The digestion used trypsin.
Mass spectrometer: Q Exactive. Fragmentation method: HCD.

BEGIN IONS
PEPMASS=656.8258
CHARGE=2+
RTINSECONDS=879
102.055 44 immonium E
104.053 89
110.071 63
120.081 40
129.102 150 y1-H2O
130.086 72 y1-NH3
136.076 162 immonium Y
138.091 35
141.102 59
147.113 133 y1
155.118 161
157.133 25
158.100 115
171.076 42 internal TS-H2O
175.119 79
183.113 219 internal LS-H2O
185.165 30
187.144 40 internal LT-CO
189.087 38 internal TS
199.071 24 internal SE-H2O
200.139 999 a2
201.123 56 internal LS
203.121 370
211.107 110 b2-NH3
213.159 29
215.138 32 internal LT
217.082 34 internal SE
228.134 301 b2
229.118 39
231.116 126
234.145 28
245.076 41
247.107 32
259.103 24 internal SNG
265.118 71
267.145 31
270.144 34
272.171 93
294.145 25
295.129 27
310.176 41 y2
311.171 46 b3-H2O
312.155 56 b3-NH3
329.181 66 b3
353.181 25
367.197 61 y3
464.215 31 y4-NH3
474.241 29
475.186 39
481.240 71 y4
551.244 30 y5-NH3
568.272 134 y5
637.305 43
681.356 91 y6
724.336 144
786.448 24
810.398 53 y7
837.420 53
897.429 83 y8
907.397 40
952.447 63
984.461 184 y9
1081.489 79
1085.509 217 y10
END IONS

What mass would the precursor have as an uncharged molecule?
1311.637 Da = 2 × (m/z − 1.00728).

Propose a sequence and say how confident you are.
NLTSSELSNGYK
Assignment confidence: 0.99
Lower-ranked matches: none in contention